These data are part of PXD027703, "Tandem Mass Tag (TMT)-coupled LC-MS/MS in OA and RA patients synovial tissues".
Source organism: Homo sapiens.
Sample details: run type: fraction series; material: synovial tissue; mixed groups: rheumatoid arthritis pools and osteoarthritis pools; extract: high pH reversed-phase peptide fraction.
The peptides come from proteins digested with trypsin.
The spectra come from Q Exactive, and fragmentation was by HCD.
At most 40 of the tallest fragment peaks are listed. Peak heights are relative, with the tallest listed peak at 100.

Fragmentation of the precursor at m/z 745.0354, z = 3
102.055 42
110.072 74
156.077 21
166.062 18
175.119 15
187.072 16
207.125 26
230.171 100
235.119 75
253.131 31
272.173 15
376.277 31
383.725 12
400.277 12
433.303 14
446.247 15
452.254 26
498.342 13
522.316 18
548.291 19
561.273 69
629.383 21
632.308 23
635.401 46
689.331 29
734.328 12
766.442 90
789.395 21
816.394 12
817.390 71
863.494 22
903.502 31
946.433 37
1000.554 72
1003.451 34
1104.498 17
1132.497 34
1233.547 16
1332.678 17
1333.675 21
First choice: (+229.16)-SEDAGGAEGETPHMLLRPH [almost certain, 99%]
Mods: a TMT 6/10/11-plex tag on the N-terminus
Chemical formula: C91[13C]4H150N27[15N]O32S
Monoisotopic mass: 2232.0796 Da
Cleavages seen: 15 of 18
Protein: Proteoglycan 4 (PRG4, Q92954)
Ion assignments: 102.06 E immonium; 110.07 H immonium; 156.08 y1+; 187.07 int DA; 230.17 tag ion; 235.12 y2-H2O+; 253.13 y2+; 383.73 y6++; 446.25 b2+; 452.25 y7++; 522.32 y4+; 561.27 b3+; 632.31 b4+; 635.40 y5+; 689.33 b5+; 734.33 b13++; 766.44 y6+; 789.40 a7+; 817.39 b7+; 903.50 y7+; 946.43 b8+; 1000.55 y8+; 1003.45 b9+; 1104.50 a10+; 1132.50 b10+; 1233.55 b11+